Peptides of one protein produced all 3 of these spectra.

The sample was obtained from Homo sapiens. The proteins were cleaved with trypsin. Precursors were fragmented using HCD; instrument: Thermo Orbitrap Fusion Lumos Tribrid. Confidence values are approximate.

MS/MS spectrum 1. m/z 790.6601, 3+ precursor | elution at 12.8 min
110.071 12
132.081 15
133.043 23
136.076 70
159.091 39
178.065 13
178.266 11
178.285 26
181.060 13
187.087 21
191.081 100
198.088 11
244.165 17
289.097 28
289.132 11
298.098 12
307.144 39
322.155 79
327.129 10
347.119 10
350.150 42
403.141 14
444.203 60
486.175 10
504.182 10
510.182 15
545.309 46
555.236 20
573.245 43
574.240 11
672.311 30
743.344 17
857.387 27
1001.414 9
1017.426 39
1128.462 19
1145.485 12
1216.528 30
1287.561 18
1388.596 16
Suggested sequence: YWC(cam)QNTETAAQC(cam)NAVEHC(cam)K - confident, 99%
Assigned peaks:
110.071: immonium H
133.043: immonium C(cam)
136.076: immonium Y
159.091: immonium W
289.097: internal-C(cam)Q
289.132: y2-H2O
298.098: internal-HC(cam)
307.144: y2
322.155: a2
347.119: internal-WC(cam)
350.150: b2
403.141: internal-C(cam)QN
444.203: y3
510.182: b3
555.236: y4-H2O
573.245: y4
672.311: y5
743.344: y6
857.387: y7
1017.426: y8
1128.462: y9-NH3
1145.485: y9
1216.528: y10
1287.561: y11
1388.596: y12

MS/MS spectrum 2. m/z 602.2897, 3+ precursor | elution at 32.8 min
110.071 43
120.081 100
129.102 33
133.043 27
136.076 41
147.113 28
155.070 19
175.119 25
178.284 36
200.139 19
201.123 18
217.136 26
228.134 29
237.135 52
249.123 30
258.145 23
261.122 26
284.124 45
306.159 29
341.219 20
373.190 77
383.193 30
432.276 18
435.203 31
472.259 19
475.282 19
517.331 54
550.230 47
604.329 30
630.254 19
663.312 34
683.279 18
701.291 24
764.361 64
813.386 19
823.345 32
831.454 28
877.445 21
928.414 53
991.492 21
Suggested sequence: PGEVC(cam)SALNLC(cam)ESLQK - confident, 99%
Assigned peaks:
129.102: y1-H2O
133.043: immonium C(cam)
147.113: y1
258.145: y2-NH3
284.124: b3
341.219: internal-LNL
383.193: b4
475.282: y4
604.329: y5
630.254: b6
683.279: b7-H2O
701.291: b7
764.361: y6
877.445: y7
928.414: b9
991.492: y8

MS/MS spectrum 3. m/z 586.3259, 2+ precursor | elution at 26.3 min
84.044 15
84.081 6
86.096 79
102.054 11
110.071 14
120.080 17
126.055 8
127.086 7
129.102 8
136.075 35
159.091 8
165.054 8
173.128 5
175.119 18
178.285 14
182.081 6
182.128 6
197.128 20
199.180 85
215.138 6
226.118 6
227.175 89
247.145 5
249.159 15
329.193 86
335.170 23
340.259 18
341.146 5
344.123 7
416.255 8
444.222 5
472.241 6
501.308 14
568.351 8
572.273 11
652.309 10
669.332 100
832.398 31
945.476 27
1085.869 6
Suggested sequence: LLLYPQDGPR - confident, 99%
Assigned peaks:
84.044: immonium Q-NH3
86.096: immonium L/I
136.075: immonium Y
175.119: y1
199.180: a2
226.118: internal-PQ
227.175: b2
329.193: y3
335.170: y6²⁺
340.259: b3
341.146: internal-PQD
444.222: y4
572.273: y5
652.309: y6-NH3
669.332: y6
832.398: y7
945.476: y8

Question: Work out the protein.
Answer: Prosaposin (PSAP, P07602).

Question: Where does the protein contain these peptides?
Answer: PGEVCSALNLCESLQK (128-143), LLLYPQDGPR (177-186), YWCQNTETAAQCNAVEHCK (501-519).

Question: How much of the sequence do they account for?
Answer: 45 of the 524 residues, or 9%.